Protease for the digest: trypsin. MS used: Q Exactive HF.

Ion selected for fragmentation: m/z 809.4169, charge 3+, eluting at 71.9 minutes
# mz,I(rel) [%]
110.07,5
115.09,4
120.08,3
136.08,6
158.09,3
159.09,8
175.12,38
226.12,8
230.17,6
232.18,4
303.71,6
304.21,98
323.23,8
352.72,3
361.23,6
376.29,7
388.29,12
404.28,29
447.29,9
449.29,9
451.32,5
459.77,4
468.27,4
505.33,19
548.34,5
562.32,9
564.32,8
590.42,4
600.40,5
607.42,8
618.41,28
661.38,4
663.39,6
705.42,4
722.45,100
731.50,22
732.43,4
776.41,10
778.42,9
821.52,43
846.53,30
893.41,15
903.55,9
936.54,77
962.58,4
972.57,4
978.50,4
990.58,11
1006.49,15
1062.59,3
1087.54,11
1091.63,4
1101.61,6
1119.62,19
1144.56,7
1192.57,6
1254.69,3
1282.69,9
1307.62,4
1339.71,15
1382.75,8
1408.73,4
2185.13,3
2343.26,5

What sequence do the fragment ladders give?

In neutral form, the 3+ precursor at m/z 809.4169 has a mass of 2425.229 Da.

With water plus a proton (19.018) as the starting point, the y ladder from the C-terminus reads:
y1 175.12: +156.10 = R
y2 607.42: +432.30 = K(+304.21)
y3 722.45: +115.03 = D
y4 821.52: +99.07 = V
y5 936.54: +115.02 = D
y6 1087.54: +151.00 = C(+47.98)
y7 1144.56: +57.02 = G
y8 1307.62: +163.06 = Y
What is left from the last y ion to MH+: 1118.62 = an unassigned stretch

The b series goes from the N-terminus, and its starting value is a proton (1.007):
b1 404.28: +403.27 = V with the terminal +304.21
b2 505.33: +101.05 = T
b3 618.41: +113.08 = L/I
b4 731.50: +113.09 = L/I
b5 846.53: +115.03 = D
b6 903.55: +57.02 = G
b7 990.58: +87.03 = S
b8 1119.62: +129.04 = E
b9 1282.69: +163.07 = Y
b10 1339.71: +57.02 = G

The peptide assignment is [+304.2071]-VTLLDGSEYGC[+47.9847]DVDK[+304.2071]R, for which the calculated mass is 2425.229 Da. The mass differences alone cannot distinguish L from I.

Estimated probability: 90%
Matched peaks:
Imm-Y 136.08
y1-NH3 158.09
y1 175.12
y2++ 304.21
y3-H2O++ 352.72
a1 376.29
b1 404.28
y5-H2O++ 459.77
b2 505.33
internal DK[+304.2071] 548.34
a3 590.42
b3-H2O 600.40
y2 607.42
b3 618.41
y3-NH3 705.42
y3 722.45
b4 731.50
y4 821.52
b5 846.53
b6 903.55
y5 936.54
a7 962.58
b7-H2O 972.57
b7 990.58
y6 1087.54
a8 1091.63
b8-H2O 1101.61
b8 1119.62
y7 1144.56
a9 1254.69
b9 1282.69
y8 1307.62
b10 1339.71